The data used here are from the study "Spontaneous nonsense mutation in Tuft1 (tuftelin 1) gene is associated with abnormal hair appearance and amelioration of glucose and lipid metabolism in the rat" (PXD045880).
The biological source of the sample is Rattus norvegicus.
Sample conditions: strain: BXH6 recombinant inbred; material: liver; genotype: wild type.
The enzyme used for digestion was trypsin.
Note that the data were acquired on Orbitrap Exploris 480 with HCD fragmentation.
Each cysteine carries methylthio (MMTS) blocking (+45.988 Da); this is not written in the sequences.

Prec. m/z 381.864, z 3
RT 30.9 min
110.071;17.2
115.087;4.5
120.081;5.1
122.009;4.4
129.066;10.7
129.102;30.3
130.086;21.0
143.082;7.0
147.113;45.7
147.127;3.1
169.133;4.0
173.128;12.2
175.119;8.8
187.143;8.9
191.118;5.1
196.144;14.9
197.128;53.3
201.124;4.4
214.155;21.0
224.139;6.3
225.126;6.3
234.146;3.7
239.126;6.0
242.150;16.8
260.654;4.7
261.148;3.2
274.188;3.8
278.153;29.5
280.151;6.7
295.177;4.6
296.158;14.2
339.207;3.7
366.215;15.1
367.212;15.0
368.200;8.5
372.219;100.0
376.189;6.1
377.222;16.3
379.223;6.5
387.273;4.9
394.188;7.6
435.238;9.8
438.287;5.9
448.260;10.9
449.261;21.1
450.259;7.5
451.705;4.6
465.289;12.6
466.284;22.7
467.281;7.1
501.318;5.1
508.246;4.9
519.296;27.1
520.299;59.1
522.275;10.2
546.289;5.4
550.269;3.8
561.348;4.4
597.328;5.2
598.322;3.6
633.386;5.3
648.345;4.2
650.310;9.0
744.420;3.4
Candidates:
1. KLDHCNIVR (very likely)
PTMs: only the fixed ones
Calculated mass: 1142.5689 Da
Matched intensity: 10%
Bonds covered: 8 of 8
What each peak is:
175.12	y1
274.19	y2
387.27	y3
501.32	y4
650.31	y5
394.19	y6(2+)
451.71	y7(2+)
508.25	y8(2+)
339.21	b3-H2O
239.13	b4-NH3(2+)
376.19	p-NH3(3+)
110.07	imm H